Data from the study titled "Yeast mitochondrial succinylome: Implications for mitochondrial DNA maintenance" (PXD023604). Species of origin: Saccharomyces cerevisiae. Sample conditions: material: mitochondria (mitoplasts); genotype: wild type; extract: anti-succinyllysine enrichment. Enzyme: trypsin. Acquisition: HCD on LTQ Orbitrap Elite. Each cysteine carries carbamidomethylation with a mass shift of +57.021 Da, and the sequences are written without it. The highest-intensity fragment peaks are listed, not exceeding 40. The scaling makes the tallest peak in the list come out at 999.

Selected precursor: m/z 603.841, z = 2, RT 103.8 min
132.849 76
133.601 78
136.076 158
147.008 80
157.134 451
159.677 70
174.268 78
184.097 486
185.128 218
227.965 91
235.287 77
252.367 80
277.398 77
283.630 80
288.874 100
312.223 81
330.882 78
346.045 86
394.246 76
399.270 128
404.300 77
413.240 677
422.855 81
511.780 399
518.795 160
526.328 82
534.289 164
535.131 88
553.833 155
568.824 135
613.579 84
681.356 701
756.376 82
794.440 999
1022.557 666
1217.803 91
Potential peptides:
  ALK[Succinyl]LFQSATK (90%)
Elemental formula: C55H91N13O17; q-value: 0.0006; From protein: Iron-sulfur cluster biogenesis chaperone, mitochondrial (SSQ1, Q05931); Precursor neutral mass: 1205.667 Da; Order not fixed by the main ion series: A1-L2, Q6-K10
Peak annotations:
- 534.289: y5
- 681.356: y6
- 794.440: y7
- 1022.557: y8
- 511.780: y8++
- 185.128: b2
- 413.240: b3
- 526.328: b4
- 157.134: a2